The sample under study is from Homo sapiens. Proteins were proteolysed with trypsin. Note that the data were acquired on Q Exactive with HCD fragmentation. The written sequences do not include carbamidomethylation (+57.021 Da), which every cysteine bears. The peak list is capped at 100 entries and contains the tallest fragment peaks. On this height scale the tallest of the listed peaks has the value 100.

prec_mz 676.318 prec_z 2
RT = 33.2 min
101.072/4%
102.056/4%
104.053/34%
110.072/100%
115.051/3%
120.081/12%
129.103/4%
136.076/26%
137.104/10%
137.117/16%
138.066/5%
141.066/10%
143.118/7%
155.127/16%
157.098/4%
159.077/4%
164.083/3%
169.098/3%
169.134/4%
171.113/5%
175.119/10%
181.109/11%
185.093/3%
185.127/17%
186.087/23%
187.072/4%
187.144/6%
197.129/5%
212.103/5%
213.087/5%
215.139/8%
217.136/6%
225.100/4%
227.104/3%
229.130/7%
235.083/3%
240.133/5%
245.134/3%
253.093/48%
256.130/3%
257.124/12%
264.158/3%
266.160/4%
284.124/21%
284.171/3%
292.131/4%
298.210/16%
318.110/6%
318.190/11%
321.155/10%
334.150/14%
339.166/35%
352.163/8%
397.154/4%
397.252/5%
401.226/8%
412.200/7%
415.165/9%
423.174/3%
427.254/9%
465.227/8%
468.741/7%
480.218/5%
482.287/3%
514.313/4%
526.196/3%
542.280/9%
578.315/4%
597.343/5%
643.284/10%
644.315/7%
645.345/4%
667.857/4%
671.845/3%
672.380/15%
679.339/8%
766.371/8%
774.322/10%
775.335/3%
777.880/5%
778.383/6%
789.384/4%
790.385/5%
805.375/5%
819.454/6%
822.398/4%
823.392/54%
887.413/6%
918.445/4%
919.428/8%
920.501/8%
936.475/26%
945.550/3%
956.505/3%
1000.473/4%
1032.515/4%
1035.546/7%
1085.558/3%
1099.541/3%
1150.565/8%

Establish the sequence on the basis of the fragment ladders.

In neutral form, the 2+ precursor at m/z 676.318 has a mass of 1350.621 Da.

Reading from the C-terminal end, the y series starts at water plus a proton (19.018):
y1 155.127: +136.109 = K(+8.01)
y2 318.190: +163.063 = Y
y3 465.227: +147.037 = M(+15.99)
y4 578.315: +113.088 = L/I
y 1000.473: +422.158 = residues left unassigned
y 1099.541: +99.068 = V
Spacing between the final y ion and MH+: 252.09 = a gap that may be D + H (this step gives no order)

b ladder (N-terminus first), start = proton (1.007):
b2 253.093: +252.086 = a gap that may be D + H (this step gives no order)
b3 352.163: +99.070 = V
b 480.218: +128.055 = a gap that may be Q, or A + G (this step gives no order)
b 643.284: +163.066 = Y
b 774.322: +131.038 = M
b 887.413: +113.091 = L/I
Subtracting water and the last b ion from MH+: 446.21 = residues left unassigned

These steps get as far as (252.086 Da)V(128.055 Da)YMLM[Oxidation]YK[Label:13C(6)15N(2)], leaving the gaps open. Mass does not tell L from I, so L stands for either.

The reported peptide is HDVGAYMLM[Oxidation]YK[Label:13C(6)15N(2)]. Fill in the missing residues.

HD accounts for the 252.086 gap (calc. 252.086).
GA accounts for the 128.055 gap (calc. 128.059).
Peptide mass: 1350.619 Da (calculated).

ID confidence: 99%
Identified fragments:
110.072 → imm. H
253.093 → b2
104.053 → imm. M
936.475 → y8-CH4SO
136.076 → imm. Y
137.117 → y1-H2O
155.127 → y1
334.150 → b3-H2O
318.190 → y2
774.322 → b7
643.284 → b6
401.226 → y3-CH4SO
465.227 → y3
352.163 → b3
1150.565 → y10-CH4SO
644.315 → precursor-CH4SO++
1035.546 → y9-CH4SO
887.413 → b8
480.218 → b5
514.313 → y4-CH4SO
1000.473 → y8
578.315 → y4
225.100 → a2
292.131 → int. GAY
1099.541 → y9
235.083 → b2-H2O